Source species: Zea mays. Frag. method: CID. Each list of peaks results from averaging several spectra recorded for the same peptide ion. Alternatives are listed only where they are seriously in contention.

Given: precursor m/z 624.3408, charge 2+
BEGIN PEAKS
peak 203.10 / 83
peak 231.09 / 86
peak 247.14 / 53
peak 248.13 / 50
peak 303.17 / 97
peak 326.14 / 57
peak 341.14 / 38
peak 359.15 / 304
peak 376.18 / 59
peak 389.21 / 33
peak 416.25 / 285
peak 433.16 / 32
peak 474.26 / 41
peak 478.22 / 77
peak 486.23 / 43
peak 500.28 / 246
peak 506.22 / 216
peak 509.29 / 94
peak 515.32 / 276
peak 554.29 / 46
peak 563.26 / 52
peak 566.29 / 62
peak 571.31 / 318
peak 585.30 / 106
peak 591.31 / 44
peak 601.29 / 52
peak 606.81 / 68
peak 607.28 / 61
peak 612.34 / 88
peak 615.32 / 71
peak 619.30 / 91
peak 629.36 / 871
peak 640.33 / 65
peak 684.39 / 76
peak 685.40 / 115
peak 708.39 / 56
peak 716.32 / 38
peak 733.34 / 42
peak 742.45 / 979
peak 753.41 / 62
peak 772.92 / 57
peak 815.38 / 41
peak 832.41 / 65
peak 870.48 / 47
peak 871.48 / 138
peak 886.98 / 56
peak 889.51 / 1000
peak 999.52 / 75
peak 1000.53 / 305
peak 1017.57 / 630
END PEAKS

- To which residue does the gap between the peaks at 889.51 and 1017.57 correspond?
  Measured gap 128.06 versus residue mass 128.06: a match to glutamine (Q).

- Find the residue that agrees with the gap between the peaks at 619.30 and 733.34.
  Difference 114.04, in line with asparagine (N) (residue mass 114.04).

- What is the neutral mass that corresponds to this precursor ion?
  1246.667 Da, found by subtracting 1.00728 from the m/z and multiplying the difference by 2.

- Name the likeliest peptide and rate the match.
  TEQFLNVLQR (99%)

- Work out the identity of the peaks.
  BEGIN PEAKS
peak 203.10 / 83 a2
peak 231.09 / 86 b2
peak 247.14 / 53 ?
peak 248.13 / 50 ?
peak 303.17 / 97 y2
peak 326.14 / 57 ?
peak 341.14 / 38 b3-H2O
peak 359.15 / 304 b3
peak 376.18 / 59 ?
peak 389.21 / 33 int QFL
peak 416.25 / 285 y3
peak 433.16 / 32 ?
peak 474.26 / 41 ?
peak 478.22 / 77 a4
peak 486.23 / 43 ?
peak 500.28 / 246 ?
peak 506.22 / 216 b4
peak 509.29 / 94 y8 2+
peak 515.32 / 276 y4
peak 554.29 / 46 ?
peak 563.26 / 52 ?
peak 566.29 / 62 ?
peak 571.31 / 318 ?
peak 585.30 / 106 ?
peak 591.31 / 44 a5
peak 601.29 / 52 b5-H2O
peak 606.81 / 68 ?
peak 607.28 / 61 ?
peak 612.34 / 88 y5-NH3
peak 615.32 / 71 parent-H2O 2+
peak 619.30 / 91 b5
peak 629.36 / 871 y5
peak 640.33 / 65 ?
peak 684.39 / 76 ?
peak 685.40 / 115 ?
peak 708.39 / 56 ?
peak 716.32 / 38 b6-NH3
peak 733.34 / 42 b6
peak 742.45 / 979 y6
peak 753.41 / 62 ?
peak 772.92 / 57 ?
peak 815.38 / 41 b7-NH3
peak 832.41 / 65 b7
peak 870.48 / 47 ?
peak 871.48 / 138 ?
peak 886.98 / 56 ?
peak 889.51 / 1000 y7
peak 999.52 / 75 ?
peak 1000.53 / 305 ?
peak 1017.57 / 630 y8
END PEAKS

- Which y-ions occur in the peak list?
  y2, y3, y4, y5, y6, y7 and y8.